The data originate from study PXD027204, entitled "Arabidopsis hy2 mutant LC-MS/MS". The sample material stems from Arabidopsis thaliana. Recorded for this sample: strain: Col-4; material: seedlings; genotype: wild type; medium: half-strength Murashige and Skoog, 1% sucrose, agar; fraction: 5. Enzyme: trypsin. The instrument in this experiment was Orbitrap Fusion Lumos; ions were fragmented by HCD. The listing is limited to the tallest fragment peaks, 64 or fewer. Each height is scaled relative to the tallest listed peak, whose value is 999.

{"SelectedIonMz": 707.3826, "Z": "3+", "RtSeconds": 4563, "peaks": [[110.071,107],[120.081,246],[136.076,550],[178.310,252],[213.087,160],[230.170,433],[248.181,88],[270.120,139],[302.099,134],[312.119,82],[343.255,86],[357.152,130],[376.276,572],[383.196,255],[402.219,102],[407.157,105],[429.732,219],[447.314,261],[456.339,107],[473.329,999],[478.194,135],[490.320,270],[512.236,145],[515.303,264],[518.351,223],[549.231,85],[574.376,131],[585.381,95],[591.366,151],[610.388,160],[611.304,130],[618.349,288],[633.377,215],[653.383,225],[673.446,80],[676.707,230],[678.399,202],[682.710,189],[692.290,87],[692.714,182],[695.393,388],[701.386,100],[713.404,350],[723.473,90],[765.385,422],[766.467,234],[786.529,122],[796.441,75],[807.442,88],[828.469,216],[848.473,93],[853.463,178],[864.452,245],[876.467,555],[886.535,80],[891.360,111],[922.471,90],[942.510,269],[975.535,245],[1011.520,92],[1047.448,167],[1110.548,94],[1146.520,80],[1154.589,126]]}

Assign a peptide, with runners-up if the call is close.
1. [TMT6plex]-LLEQDNPDLGYDAAK[TMT6plex], probability 0.99

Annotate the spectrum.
{"y1": 376.28, "imm(Y)": 136.08, "cleaved tag": 230.17, "b6": 942.51, "y2": 447.31, "int PDLG": 383.20, "y3": 518.35, "b5": 828.47, "y4": 633.38, "y6": 853.46, "b8": 1154.59, "b2": 456.34, "int GYDA": 407.16, "b3": 585.38, "b1": 343.26, "y5": 796.44}

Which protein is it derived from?
Chaperonin CPN60, mitochondrial (CPN60, P29197), residues 499 to 513 (not unique: other genes encoding it, 5).

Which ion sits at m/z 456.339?
The peak at m/z 456.339 is b2: the first 2 residues (LL), charge 1+.

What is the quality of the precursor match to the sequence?
With a calculated m/z of 707.3807, the error comes to +2.7 ppm.